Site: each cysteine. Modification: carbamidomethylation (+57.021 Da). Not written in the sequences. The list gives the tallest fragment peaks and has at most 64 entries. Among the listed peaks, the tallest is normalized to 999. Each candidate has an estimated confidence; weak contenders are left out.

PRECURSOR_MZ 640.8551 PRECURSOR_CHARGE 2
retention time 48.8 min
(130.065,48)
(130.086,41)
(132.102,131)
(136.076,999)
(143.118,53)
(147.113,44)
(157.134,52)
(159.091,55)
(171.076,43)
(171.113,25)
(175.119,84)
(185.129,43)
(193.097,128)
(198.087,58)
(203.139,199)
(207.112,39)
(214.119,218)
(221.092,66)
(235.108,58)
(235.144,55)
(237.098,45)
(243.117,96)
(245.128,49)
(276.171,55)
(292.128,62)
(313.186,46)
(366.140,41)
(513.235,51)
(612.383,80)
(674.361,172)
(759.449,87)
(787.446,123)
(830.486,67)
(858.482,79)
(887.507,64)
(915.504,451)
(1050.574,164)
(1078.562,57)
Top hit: RPYSVAIAGYAL
Conf.: 99%
Mods: none | Calculated monoisotopic mass: 1279.6925 Da | Mass error: +2.5 ppm | Explained intensity: 74% | Cleavages seen: 6 of 11 | Source protein: Complement C3 (C3, A0A9L0RG95) | Protein positions: 1258-1269 | Neutral mass: 1279.696 Da | Termini: one end was not made by the enzyme | Order not shown by the fragments: R1-A6
Ions assigned:
| m/z | ion |
|---|---|
| 132.102 | y1 |
| 136.076 | Imm-Y |
| 143.118 | internal VA-CO |
| 171.113 | internal VA |
| 185.129 | y2-H2O |
| 193.097 | internal GY-CO |
| 203.139 | y2 |
| 207.112 | internal YA-CO |
| 221.092 | internal GY |
| 235.108 | internal YA |
| 292.128 | internal AGY |
| 313.186 | internal AIAG |
| 674.361 | b6 |
| 759.449 | a7 |
| 787.446 | b7 |
| 830.486 | a8 |
| 858.482 | b8 |
| 887.507 | a9 |
| 915.504 | b9 |
| 1050.574 | a10 |
| 1078.562 | b10 |

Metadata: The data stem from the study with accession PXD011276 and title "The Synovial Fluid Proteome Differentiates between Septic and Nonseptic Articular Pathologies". Material from Equus caballus was analysed. Experimental condition: material: synovial fluid; health: osteochondrosis; extract: ProteoMiner low-abundance protein enrichment, on-bead tryptic digest. Proteins were digested with trypsin. Acquisition was done on Q Exactive.